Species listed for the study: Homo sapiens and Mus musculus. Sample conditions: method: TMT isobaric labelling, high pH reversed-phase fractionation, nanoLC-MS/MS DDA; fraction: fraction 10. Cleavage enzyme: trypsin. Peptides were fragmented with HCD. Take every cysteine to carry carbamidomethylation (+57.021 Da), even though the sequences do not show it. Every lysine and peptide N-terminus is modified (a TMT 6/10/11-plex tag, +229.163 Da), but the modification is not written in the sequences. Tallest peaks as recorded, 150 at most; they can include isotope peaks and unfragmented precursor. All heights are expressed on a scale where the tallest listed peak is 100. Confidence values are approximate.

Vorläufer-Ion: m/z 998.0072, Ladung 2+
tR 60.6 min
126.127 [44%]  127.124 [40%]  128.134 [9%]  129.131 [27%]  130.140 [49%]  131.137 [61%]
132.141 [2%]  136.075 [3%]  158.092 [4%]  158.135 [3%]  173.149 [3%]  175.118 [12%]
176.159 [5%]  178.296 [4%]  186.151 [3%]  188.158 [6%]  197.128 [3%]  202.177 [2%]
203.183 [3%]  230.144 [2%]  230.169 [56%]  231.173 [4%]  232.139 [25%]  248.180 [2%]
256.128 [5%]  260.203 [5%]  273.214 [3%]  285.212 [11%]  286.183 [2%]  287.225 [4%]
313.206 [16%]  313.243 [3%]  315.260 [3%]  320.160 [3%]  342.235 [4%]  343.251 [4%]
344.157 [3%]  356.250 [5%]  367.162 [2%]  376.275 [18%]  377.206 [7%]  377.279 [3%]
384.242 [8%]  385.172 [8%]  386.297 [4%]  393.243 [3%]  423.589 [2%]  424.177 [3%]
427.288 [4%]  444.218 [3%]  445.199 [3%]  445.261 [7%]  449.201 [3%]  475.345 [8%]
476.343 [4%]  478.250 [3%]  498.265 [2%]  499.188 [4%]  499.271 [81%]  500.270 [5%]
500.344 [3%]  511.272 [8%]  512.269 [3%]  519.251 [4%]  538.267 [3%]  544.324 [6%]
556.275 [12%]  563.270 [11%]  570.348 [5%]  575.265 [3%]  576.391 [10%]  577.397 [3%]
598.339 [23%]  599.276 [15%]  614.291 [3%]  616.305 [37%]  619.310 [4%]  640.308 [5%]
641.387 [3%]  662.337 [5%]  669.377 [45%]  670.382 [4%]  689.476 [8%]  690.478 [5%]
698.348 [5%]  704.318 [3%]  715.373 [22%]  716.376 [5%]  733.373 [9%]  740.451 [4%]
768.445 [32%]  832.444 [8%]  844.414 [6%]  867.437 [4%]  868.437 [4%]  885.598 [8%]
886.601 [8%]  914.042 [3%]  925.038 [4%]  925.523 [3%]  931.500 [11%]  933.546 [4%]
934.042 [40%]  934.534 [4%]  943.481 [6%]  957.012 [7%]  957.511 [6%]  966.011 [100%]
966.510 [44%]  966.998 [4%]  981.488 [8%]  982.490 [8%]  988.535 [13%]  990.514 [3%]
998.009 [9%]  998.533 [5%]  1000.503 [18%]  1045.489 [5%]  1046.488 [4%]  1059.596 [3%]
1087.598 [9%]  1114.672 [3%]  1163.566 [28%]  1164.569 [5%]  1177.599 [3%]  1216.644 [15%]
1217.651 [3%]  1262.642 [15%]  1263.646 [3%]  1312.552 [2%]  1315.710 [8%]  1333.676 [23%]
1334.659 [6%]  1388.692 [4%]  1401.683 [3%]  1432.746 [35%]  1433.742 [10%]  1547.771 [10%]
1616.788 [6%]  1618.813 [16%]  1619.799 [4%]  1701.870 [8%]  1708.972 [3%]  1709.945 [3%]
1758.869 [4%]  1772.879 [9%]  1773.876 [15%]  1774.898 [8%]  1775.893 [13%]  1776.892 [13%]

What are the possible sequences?
M(ox)ADVAVYGVEVPGTEGR, probability 0.99

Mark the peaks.
966.01 prec-CH4SO 2+ | 499.27 b3-CH4SO | 131.14 reporter ion | 230.17 whole tag | 130.14 reporter ion | 669.38 b5-CH4SO | 966.51 prec-CH4SO 2+ isotope | 126.13 reporter ion | 127.12 reporter ion | 616.31 y6 | 1432.75 y14 | 768.45 b6-CH4SO | 1163.57 y11 | 129.13 reporter ion | 232.14 y2 | 598.34 b4-CH4SO | 1333.68 y13 | 715.37 y7 | 1000.50 y10 | 1618.81 y16 | 1262.64 y12 | 1216.64 b10-CH4SO | 599.28 y6-NH3 | 988.54 b8-CH4SO | 175.12 y1 | 563.27 b3 | 1547.77 y15 | 1433.74 y14 isotope | 128.13 reporter ion | 733.37 b5 | 998.01 prec 2+ | 1087.60 b9-CH4SO | 385.17 internal PGTE | 1315.71 b11-CH4SO | 832.44 b6 | 384.24 b2-CH4SO | 377.21 b1 | 844.41 y8 | 943.48 y9 | 1164.57 y11 isotope | 716.38 y7 isotope | 662.34 b4 | 500.27 b3-CH4SO isotope | 256.13 internal PGT | 698.35 y7-NH3 | 158.09 y1-NH3 | 231.17 whole tag isotope | 519.25 y5 | 670.38 b5-CH4SO isotope | 136.08 Y immonium | 1217.65 b10-CH4SO isotope | 1263.65 y12 isotope | 449.20 internal YGVE | 444.22 y4-H2O | 344.16 y3-NH3 | 320.16 internal VYG | 445.20 y4-NH3 | 132.14 reporter ion isotope

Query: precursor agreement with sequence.
Error +0.8 ppm vs. calculated m/z 998.0064.

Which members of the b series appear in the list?
b1, b3, b4, b5 and b6.

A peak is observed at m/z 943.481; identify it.
What appears at m/z 943.481 is y9, namely the last 9 residues (VEVPGTEGR), charge 1+.